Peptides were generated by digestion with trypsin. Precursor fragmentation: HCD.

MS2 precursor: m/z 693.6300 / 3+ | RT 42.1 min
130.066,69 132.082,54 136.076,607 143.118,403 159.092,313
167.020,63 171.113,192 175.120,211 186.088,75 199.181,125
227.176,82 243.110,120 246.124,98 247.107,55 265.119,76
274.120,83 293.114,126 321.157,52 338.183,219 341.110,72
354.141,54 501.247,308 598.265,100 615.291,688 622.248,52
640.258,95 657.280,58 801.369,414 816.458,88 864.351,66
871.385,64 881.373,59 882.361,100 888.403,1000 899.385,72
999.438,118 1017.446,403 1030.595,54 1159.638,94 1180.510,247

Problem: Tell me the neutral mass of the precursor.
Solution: Evaluating 3 × (m/z − 1.00728) gives 2077.868 Da.

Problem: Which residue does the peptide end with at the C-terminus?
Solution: R, arginine.

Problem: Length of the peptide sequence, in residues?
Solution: 17 amino acid residues.

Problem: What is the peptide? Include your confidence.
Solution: GLEDNQGGQYESWNYYR
Probability correct: 90%
Next best: none in contention

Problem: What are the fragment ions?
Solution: 136.076: Imm-Y | 143.118: a(2) | 159.092: Imm-W | 171.113: b(2) | 175.120: y(1) | 186.088: int(QG) | 243.110: int(NQ) | 246.124: int(SW-CO) | 265.119: int(YE-CO) | 274.120: int(SW) | 293.114: int(YE) | 321.157: y(2)-NH3 | 338.183: y(2) | 501.247: y(3) | 598.265: y(4)-NH3 | 615.291: y(4) | 640.258: b(6)-NH3 | 657.280: b(6) | 801.369: y(5) | 881.373: b(9)-H2O | 882.361: b(9)-NH3 | 888.403: y(6) | 899.385: b(9) | 999.438: y(7)-H2O | 1017.446: y(7) | 1180.510: y(8)

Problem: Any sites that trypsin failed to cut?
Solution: No.